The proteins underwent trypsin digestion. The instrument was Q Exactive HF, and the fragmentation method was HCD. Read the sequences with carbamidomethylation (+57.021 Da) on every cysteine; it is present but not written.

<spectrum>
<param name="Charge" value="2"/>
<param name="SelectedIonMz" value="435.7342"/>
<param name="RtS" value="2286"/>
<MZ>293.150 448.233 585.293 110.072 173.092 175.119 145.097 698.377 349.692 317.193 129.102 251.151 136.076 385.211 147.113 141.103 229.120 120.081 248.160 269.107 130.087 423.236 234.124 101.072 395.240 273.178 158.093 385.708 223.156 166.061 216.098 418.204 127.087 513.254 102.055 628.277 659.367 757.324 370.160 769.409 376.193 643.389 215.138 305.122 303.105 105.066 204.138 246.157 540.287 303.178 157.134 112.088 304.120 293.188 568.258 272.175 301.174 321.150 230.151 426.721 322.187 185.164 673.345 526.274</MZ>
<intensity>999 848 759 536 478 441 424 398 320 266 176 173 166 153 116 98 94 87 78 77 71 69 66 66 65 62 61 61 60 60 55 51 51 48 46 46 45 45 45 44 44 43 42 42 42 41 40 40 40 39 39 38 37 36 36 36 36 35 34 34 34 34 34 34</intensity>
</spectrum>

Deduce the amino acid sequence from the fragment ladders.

Precursor (2+) at m/z 435.7342: neutral mass 869.454 Da.

Beginning at water plus a proton (19.018), read the y ions from the C-terminus:
y1 175.119: +156.101 = R
y2 246.157: +71.038 = A
y3 317.193: +71.036 = A
y4 448.233: +131.040 = M
y5 585.293: +137.060 = H
y6 698.377: +113.084 = L/I
y7 769.409: +71.032 = A
Remainder from the last y ion to MH+: 101.05 = T

The b series is read from the N-terminus and starts from a proton (1.007):
b2 173.092: +172.085 = possibly A + T (order not shown)
b4 423.236: +250.144 = possibly H + L/I (order not shown)

So the match is TALHMAAR, and its mass works out to 869.454 Da. These steps cannot tell L from I.

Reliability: 99%
Fragment matches: 175.119 [y1] | 246.157 [y2] | 317.193 [y3] | 448.233 [y4] | 585.293 [y5] | 293.150 [y5^2+] | 698.377 [y6] | 349.692 [y6^2+] | 769.409 [y7] | 385.211 [y7^2+] | 173.092 [b2] | 423.236 [b4] | 158.093 [y1-NH3] | 145.097 [a2] | 395.240 [a4] | 223.156 [int LH-CO] | 251.151 [int LH] | 269.107 [int HM] | 322.187 [int ALH] | 110.072 [imm H] | 112.088 [imm R-NH3]